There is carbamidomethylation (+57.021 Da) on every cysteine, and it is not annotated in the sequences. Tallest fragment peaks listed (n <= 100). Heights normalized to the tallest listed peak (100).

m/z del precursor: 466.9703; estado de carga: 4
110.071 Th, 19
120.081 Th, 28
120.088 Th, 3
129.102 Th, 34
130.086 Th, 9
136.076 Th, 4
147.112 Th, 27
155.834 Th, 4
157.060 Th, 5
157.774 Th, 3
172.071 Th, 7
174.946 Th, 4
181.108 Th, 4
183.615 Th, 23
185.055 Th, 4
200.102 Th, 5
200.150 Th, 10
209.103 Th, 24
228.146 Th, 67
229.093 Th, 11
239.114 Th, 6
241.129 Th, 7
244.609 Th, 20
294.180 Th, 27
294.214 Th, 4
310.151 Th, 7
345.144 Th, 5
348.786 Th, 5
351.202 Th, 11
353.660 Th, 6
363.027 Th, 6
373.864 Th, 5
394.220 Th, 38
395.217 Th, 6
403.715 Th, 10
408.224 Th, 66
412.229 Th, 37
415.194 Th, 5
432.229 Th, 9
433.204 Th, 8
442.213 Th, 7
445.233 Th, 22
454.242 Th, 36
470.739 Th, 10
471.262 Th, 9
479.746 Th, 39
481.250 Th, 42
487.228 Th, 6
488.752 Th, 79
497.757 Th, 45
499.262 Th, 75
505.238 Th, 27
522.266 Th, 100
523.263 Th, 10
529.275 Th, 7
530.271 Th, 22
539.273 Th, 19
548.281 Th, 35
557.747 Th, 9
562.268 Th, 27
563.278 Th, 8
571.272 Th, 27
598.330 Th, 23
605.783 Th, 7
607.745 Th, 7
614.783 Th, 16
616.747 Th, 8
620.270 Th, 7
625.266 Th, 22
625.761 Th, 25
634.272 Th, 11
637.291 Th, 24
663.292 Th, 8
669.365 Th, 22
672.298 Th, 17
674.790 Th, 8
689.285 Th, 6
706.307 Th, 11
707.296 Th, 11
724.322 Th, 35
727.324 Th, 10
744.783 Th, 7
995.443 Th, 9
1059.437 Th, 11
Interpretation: RAPSSVAHTSM[+15.9949]SDNGGFK (prob. 0.99)
Intensity explained: 78% | Cleavages seen: 15 of 17 | Protein's organism: Homo sapiens
Ions assigned: 110.071 is H immonium, 120.081 is F immonium, 129.102 is y1-18, 130.086 is y1-17, 147.112 is y1, 172.071 is internal NG, 181.108 is internal AH-28, 200.150 is a2, 209.103 is internal AH, 228.146 is b2, 229.093 is internal NGG, 239.114 is internal HT, 241.129 is b5-18^2+, 294.180 is y2, 310.151 is internal AHT, 351.202 is y3, 353.660 is y7-18^2+, 394.220 is b4-18, 403.715 is b8^2+, 408.224 is y4, 412.229 is b4, 445.233 is b9-18^2+, 454.242 is b9^2+, 481.250 is b5-18, 488.752 is b10-18^2+, 497.757 is b10^2+, 499.262 is b5, 505.238 is y5-17, 522.266 is y5, 562.268 is b11-18^2+, 571.272 is b11^2+, 598.330 is b6, 605.783 is b12-18^2+, 614.783 is b12^2+, 620.270 is y6-17, 625.266 is y12-18^2+, 625.761 is y12-17^2+, 634.272 is y12^2+, 637.291 is y6, 663.292 is b13-18^2+, 669.365 is b7, 672.298 is b13^2+, 706.307 is y7-18, 707.296 is y7-17, 724.322 is y7, 727.324 is y14^2+, 995.443 is y10-64, 1059.437 is y10

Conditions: The sample originates from Homo sapiens. Proteolysis was carried out with trypsin. Dissociation method: HCD.